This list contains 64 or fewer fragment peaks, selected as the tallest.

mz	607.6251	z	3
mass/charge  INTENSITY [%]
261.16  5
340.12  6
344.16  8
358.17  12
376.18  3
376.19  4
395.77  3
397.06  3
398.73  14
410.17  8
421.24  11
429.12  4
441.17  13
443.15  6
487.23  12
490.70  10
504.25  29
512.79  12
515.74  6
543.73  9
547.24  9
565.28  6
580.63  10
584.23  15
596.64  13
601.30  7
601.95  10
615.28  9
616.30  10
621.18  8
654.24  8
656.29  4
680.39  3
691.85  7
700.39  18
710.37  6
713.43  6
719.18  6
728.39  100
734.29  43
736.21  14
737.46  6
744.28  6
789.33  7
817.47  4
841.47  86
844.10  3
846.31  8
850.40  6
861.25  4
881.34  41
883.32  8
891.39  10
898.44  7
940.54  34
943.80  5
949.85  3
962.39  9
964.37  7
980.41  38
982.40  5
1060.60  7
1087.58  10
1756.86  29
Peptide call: KLEDEILVM[+15.9949]DDQN[+0.9840]NK [45%]; alternatively KLEDEILVM[+15.9949]DDQ[+0.9840]NNK [40%]; alternatively KLEDEILVM[+15.9949]DDQNN[+0.9840]K [10%]
Same sequence; the site is what is uncertain.
Neutral mass: 1819.853 Da
Ion assignments for the leading candidate: 261.16: y2; 376.18: y3; 421.24: b7++; 441.17: y7++; 490.70: y8++; 504.25: y4; 547.24: y9++; 601.95: precursor-NH3+++; 700.39: a6; 710.37: b6-H2O; 728.39: b6; 734.29: y6; 841.47: b7; 881.34: y7; 940.54: b8; 962.39: y8-H2O; 980.41: y8; 1087.58: b9

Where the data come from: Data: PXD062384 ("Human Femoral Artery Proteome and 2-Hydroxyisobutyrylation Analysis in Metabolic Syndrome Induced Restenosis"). The biological source of the sample is Homo sapiens. Protein digestion was performed with trypsin. Measurements were performed with timsTOF Pro as the instrument. Fragment peaks have been charge-reduced to 1+ wherever their charge could be determined.